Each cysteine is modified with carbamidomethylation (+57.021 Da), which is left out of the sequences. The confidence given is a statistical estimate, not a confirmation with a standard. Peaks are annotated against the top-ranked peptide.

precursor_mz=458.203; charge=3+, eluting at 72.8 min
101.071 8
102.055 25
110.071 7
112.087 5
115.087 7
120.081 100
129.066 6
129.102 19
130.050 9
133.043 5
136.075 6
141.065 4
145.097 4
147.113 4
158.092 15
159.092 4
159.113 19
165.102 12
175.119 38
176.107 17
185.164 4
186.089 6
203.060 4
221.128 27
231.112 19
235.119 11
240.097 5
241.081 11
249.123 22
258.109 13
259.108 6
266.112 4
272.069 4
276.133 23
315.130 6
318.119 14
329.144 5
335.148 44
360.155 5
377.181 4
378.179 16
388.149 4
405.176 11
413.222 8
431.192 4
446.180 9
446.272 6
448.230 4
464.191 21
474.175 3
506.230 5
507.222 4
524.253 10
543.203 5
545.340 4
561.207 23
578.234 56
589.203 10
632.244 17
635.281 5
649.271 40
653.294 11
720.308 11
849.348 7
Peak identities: Imm-Q 101.071, Imm-E 102.055, Imm-R-NH3 112.087, Imm-F 120.081, Imm-C(cam) 133.043, y1-NH3 158.092, y1 175.119, internal AN 186.089, a2 221.128, b2-H2O 231.112, internal QE-H2O 240.097, b2 249.123, internal QE 258.109, internal FQ 276.133, internal ANE 315.130, y2-NH3 318.119, internal QEA 329.144, y2 335.148, internal TFQ 377.181, b3-H2O 378.179, internal FQE 405.176, y3-H2O 446.180, y3 464.191, b4-NH3 507.222, b4 524.253, y4-NH3 561.207, y4 578.234, y5-NH3 632.244, b5-H2O 635.281, y5 649.271, b5 653.294, y6 720.308, y7 849.348
Possible sequences:
* FTFQEAANECR: 99%
Modified residues: only the fixed ones
Matched intensity: 74%
Bond coverage: 8 of 10
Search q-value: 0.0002
Protein: Aggrecan core protein (ACAN, P16112)
Position in protein: 264-274
Protein's organism: Homo sapiens
Observed mass: 1371.587 Da
Residues the ladder does not order: F1-T2, F3-Q4

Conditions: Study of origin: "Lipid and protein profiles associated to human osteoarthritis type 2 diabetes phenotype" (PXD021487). The sample under study is from Homo sapiens. Human articular cartilage from osteoarthritis patients with or without type 2 diabetes was profiled to find protein (and lipid) differences linked to the metabolic osteoarthritis/diabetes phenotype. The proteomic part uses label-free shotgun LC-MS/MS of cartilage digests. Conditions of this sample: material: cartilage tissue; clinical group: osteoarthritis; extract: tryptic peptide digest. The protein sample was treated with trypsin for digestion. Fragmentation by HCD; spectra measured on Q Exactive.